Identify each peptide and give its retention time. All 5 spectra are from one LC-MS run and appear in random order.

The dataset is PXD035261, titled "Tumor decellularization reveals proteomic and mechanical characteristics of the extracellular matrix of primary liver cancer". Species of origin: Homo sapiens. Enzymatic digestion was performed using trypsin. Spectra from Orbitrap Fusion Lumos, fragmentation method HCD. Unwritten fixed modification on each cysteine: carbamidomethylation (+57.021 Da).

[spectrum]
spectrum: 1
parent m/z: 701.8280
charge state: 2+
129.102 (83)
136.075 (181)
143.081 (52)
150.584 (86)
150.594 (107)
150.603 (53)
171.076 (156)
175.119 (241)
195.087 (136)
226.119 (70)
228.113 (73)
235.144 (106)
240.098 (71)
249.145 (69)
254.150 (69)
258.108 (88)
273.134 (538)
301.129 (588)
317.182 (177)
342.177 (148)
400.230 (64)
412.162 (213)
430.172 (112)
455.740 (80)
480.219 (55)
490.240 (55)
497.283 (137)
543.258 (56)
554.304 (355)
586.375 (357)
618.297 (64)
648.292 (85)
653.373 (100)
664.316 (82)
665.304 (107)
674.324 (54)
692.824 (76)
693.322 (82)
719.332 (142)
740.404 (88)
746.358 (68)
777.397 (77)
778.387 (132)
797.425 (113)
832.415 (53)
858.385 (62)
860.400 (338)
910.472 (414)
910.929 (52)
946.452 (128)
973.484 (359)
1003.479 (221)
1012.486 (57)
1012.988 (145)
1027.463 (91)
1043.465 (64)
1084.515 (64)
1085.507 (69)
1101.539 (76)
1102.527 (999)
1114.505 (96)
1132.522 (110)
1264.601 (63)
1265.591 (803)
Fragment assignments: 1102.527 is y8 | 1265.591 is y9 | 301.129 is b2 | 273.134 is a2 | 973.484 is y7 | 860.400 is y6 | 175.119 is y1 | 412.162 is b3-18 | 136.075 is Imm-Y | 430.172 is b3 | 693.322 is prec-18^2+ M+1 | 692.824 is prec-18^2+ | 1085.507 is y8-17 | 746.358 is y5 | 1084.515 is y8-18 | 618.297 is y4 | 543.258 is b4 | 490.240 is y3
Peptide: HYQ(deam)INQQWER
How sure: 99%
Also possible: none close
RT (min): 29.9

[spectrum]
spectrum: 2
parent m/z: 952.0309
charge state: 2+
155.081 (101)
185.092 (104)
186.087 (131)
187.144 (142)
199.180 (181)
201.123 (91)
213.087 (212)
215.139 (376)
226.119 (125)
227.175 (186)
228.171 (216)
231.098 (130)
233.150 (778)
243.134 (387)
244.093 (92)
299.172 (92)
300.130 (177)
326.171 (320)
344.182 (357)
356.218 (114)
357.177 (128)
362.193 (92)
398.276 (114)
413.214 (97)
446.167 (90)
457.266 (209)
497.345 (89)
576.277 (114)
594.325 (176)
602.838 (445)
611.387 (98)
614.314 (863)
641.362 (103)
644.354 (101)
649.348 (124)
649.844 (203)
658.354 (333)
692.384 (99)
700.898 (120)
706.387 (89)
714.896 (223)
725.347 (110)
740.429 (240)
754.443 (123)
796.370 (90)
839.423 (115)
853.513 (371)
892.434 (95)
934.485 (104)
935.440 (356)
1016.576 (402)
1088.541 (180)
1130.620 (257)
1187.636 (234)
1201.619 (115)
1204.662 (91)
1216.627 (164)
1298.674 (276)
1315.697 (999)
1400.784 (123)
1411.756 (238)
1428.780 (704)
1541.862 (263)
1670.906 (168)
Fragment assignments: 1315.697 is b12 | 233.150 is y2 | 1428.780 is b13 | 1016.576 is b9 | 243.134 is internal EL | 215.139 is y2-18 | 853.513 is b8 | 344.182 is y3-18 | 658.354 is b12^2+ | 1298.674 is b12-17 | 1541.862 is b14 | 1130.620 is b10 | 740.429 is b7 | 1411.756 is b13-17 | 1187.636 is b11 | 714.896 is b13^2+ | 228.171 is b2 | 213.087 is internal ET-18 | 457.266 is y4-18 | 649.844 is b12-17^2+ | 227.175 is internal IL | 199.180 is internal IL-28 | 300.130 is internal NGQ | 594.325 is b11^2+ | 1670.906 is b15 | 186.087 is internal GQ | 231.098 is internal ET | 357.177 is internal LNE | 649.348 is b12-18^2+ | 1400.784 is a13 | 398.276 is internal KVGL | 356.218 is internal ILE | 611.387 is b6 | 413.214 is internal NGQI | 244.093 is internal NE | 299.172 is internal GQI | 362.193 is y3 | 706.387 is b13-17^2+ | 497.345 is b5
Peptide: VKVGLNELYNGQILETI
How sure: 99%
Also possible: none close
RT (min): 54.1

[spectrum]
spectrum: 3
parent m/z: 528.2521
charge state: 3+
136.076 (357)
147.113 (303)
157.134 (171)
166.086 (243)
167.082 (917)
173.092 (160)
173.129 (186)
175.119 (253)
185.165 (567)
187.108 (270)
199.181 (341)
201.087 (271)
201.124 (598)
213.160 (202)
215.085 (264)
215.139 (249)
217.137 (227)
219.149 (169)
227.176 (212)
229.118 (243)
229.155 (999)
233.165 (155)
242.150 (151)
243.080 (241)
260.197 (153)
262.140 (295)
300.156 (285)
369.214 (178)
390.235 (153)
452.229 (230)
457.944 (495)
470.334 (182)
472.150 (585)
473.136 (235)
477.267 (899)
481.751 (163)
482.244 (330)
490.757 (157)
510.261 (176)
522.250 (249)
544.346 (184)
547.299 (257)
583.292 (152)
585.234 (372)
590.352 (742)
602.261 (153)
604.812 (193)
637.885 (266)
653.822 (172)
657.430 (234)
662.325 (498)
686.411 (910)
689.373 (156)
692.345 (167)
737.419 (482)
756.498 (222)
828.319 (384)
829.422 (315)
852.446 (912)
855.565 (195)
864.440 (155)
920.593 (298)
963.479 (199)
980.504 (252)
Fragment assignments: 852.446 is y7 | 477.267 is y4 | 590.352 is y5 | 201.124 is internal LS | 472.150 is b4-18 | 662.325 is y11^2+ | 737.419 is y6 | 828.319 is b7-18 | 585.234 is b5-18 | 482.244 is y8-17^2+ | 147.113 is y1 | 262.140 is y2 | 187.108 is y3-17^2+ | 547.299 is y9^2+ | 980.504 is y8 | 522.250 is prec-18^3+ | 229.118 is internal DL | 243.080 is b2-17 | 473.136 is b4-17 | 963.479 is y8-17 | 604.812 is y10^2+ | 173.129 is internal LS-28 | 369.214 is y6^2+ | 481.751 is y8-18^2+ | 490.757 is y8^2+ | 390.235 is y3 | 242.150 is internal LQ
Peptide: QMDDLQDFLSKDK
How sure: 99%
Also possible: none close
RT (min): 42.9

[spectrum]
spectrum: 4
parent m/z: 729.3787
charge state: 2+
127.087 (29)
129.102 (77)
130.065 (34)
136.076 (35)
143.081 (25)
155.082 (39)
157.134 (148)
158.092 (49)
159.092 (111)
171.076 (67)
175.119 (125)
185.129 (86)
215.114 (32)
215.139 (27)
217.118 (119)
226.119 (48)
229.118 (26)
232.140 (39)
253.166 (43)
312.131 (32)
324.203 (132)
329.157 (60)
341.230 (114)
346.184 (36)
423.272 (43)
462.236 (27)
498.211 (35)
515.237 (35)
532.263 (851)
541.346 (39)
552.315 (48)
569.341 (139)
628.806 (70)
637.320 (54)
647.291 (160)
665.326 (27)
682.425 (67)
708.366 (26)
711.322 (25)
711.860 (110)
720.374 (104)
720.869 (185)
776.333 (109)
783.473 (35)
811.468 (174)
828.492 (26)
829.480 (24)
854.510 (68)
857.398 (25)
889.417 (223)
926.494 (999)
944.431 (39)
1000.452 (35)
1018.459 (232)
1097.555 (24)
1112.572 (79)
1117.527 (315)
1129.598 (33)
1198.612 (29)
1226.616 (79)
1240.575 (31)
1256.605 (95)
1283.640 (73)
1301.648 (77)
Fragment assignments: 926.494 is b8 | 532.263 is y4 | 1117.527 is y9 | 1018.459 is y8 | 889.417 is y7 | 720.869 is prec-17^2+ | 811.468 is b7 | 647.291 is y5 | 157.134 is a2 | 569.341 is b5 | 324.203 is b3-17 | 175.119 is y1 | 341.230 is b3 | 159.092 is Imm-W | 776.333 is y6 | 720.374 is prec-18^2+ | 1256.605 is y10-17 | 185.129 is b2 | 1226.616 is b10 | 1112.572 is b9 | 1283.640 is b11 | 628.806 is y10-17^2+ | 682.425 is b6 | 329.157 is y3-17 | 637.320 is y10^2+ | 158.092 is y1-17 | 552.315 is b5-17 | 423.272 is b4-17 | 541.346 is a5 | 232.140 is y2 | 346.184 is y3 | 1000.452 is y8-18 | 515.237 is y4-17 | 783.473 is a7 | 215.114 is y2-17 | 229.118 is internal VE
Peptide: ALRVELEDWNGR
How sure: 99%
Also possible: none close
RT (min): 38.6

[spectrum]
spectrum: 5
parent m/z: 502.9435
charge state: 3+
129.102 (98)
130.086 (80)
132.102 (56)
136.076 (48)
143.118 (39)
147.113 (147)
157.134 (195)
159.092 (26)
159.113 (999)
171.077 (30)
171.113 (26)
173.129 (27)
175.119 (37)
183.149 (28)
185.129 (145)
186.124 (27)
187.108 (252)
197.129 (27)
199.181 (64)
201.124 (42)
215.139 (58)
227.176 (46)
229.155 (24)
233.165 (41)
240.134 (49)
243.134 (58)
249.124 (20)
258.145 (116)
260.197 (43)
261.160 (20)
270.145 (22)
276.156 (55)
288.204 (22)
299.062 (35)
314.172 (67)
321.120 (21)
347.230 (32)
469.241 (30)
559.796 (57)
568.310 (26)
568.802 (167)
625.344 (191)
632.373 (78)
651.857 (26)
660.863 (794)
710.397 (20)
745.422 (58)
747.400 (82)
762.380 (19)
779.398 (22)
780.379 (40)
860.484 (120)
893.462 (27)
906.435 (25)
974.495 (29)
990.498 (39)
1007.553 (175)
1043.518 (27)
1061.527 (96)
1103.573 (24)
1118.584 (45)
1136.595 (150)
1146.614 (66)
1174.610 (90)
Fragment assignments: 159.113 is a2 | 660.863 is y11^2+ | 187.108 is b2 | 157.134 is internal AL-28 | 625.344 is y10^2+ | 1007.553 is y8 | 568.802 is y9^2+ | 1136.595 is y9 | 147.113 is y1 | 185.129 is internal AL | 860.484 is y7 | 258.145 is b3 | 129.102 is y1-18 | 747.400 is y6 | 130.086 is y1-17 | 632.373 is y5 | 314.172 is internal ALE | 243.134 is internal LE | 215.139 is internal LE-28 | 559.796 is y9-18^2+ | 240.134 is b3-18 | 1118.584 is y9-18 | 260.197 is y2 | 201.124 is internal SI | 233.165 is internal FL-28 | 143.118 is internal VA-28 | 347.230 is y3 | 173.129 is internal SI-28 | 651.857 is y11-18^2+ | 171.113 is internal VA | 710.397 is y12^2+ | 261.160 is internal FL
Peptide: SVALEFLDRESIK
How sure: 99%
Also possible: none close
RT (min): 43.7